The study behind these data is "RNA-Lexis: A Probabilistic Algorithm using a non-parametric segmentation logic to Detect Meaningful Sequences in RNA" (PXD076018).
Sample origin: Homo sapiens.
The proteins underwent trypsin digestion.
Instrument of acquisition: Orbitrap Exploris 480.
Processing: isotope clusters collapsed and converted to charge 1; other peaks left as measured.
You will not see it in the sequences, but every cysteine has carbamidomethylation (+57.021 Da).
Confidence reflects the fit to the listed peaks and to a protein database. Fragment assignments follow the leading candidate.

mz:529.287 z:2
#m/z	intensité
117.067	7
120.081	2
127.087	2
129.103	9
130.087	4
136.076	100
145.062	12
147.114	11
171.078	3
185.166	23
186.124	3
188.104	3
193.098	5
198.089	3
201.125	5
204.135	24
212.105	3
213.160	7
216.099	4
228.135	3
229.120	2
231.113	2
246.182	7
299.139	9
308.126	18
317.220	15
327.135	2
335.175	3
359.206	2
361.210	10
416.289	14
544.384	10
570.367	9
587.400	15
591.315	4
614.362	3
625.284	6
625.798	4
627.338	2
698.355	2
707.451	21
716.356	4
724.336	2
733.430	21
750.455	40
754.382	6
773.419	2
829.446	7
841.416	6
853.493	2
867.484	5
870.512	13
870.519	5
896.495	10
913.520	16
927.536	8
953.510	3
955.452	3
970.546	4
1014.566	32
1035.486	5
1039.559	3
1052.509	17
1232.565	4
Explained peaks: 136.076 is Imm-Y; 750.455 is y6; 204.135 is y2; 185.166 is int(VL-28); 733.430 is y6-17; 308.126 is b3; 913.520 is y7; 317.220 is y3; 416.289 is y4; 145.062 is b2; 147.114 is y1; 896.495 is y7-17; 299.139 is int(YY-28); 570.367 is y5-17; 129.103 is y1-18; 117.067 is a2; 213.160 is int(VL); 130.087 is y1-17; 970.546 is y8; 186.124 is y2-18; 335.175 is int(YK(+43.01)); 953.510 is y8-17; 724.336 is b6-17; 327.135 is int(YY)
Suggested sequence: SGYYK(+43.01)VLGK (confidence 90%)
Modified residues: carbamylation on K5 | Molecular formula: C49H76N12O14 | Intensity explained: 60% | Cleavages seen: 7 of 8 | From protein: Large ribosomal subunit protein uL15 (RPL27A, P46776) | Position in protein: 106-114 | Protein's organism: Homo sapiens | Observed mass: 1056.559 Da | Order taken from the database: Y4-K5